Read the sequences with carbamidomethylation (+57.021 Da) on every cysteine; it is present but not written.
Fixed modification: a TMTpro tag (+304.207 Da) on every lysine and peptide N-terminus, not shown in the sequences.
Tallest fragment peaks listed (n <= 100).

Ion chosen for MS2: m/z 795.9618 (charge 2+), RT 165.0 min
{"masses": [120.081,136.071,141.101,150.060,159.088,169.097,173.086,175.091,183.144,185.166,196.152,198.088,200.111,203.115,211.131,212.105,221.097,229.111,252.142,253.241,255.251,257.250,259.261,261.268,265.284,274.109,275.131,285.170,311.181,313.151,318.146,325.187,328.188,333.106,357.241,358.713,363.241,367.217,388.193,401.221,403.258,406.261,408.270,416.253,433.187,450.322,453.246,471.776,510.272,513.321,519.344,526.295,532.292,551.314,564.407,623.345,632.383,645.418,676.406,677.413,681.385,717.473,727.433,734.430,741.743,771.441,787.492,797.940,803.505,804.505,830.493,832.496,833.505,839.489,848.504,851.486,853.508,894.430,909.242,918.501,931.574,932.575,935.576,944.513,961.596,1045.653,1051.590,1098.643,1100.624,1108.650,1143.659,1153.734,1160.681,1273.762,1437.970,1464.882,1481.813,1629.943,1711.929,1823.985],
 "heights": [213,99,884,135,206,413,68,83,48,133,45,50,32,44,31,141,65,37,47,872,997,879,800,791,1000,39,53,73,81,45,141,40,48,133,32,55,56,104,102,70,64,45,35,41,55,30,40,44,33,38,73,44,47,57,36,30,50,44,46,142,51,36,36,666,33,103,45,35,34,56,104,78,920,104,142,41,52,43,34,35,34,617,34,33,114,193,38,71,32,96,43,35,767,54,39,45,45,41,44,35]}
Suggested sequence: TIGTGVVIDIPAM (prob. 0.99)
Chemical formula: C65[13C]7H124N14[15N]2O21S
Calculated mass: 1589.9023 Da
Error: +4.2 ppm
Share of listed intensity explained: 25%
Bond coverage: 11 of 12
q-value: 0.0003
Order taken from the database: G3-T4
Peak annotations: 150.060 = y1, 221.097 = y2, 318.146 = y3, 328.188 = VID internal, 406.261 = b1, 519.344 = b2, 677.413 = b4, 734.430 = b5, 833.505 = b6, 932.575 = b7, 1045.653 = b8, 1160.681 = b9, 1273.762 = b10

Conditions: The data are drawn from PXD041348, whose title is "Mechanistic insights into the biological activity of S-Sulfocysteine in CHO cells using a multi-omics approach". Sample species: Cricetulus griseus. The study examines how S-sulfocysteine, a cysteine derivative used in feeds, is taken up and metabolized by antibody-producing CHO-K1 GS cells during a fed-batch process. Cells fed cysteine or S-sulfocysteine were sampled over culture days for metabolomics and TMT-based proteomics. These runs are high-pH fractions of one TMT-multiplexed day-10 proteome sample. Recorded for this sample: run type: fraction series; strain: CHO-K1 GS; material: cells; extract: tryptic peptides, high pH reversed-phase fraction; fraction: fraction 3. The protease used was trypsin. Instrument = timsTOF Pro.